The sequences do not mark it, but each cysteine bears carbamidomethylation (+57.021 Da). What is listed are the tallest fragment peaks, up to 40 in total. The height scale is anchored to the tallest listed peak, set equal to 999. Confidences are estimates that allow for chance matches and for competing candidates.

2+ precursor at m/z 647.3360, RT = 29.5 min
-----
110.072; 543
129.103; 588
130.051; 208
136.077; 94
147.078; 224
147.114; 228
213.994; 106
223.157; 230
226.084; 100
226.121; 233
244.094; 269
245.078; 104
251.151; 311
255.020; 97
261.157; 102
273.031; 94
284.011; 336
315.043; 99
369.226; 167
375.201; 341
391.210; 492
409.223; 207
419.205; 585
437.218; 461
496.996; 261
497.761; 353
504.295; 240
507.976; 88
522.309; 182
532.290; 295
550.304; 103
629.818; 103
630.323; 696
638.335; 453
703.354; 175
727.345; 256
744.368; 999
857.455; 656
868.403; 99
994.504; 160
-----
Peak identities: H immonium (110.072), y1-H2O (129.103), y1 (147.114), int. LH-CO (223.157), int. LH (251.151), y2 (261.157), y4 (375.201), a4 (409.223), b4-H2O (419.205), b4 (437.218), y10 2+ (497.761), a5 (522.309), b5-H2O (532.290), b5 (550.304), y7 (630.323), p-H2O 2+ (638.335), b7-H2O (703.354), y8-NH3 (727.345), y8 (744.368), y9 (857.455), y10 (994.504)
Peptide call: EGLHINGPTGGNK
Confidence in the match: confident, 99%
Runners-up: none in contention
PTMs: none | Calculated monoisotopic mass: 1292.6473 Da | Mass error: +7.8 ppm | Explained intensity: 70% | Bonds covered: 7 of 12 | Protein's organism: Homo sapiens | Stretches of unproven order: E1-L3, G7-T9

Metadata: The biological source of the sample is Homo sapiens. Peptide fragmentation: HCD.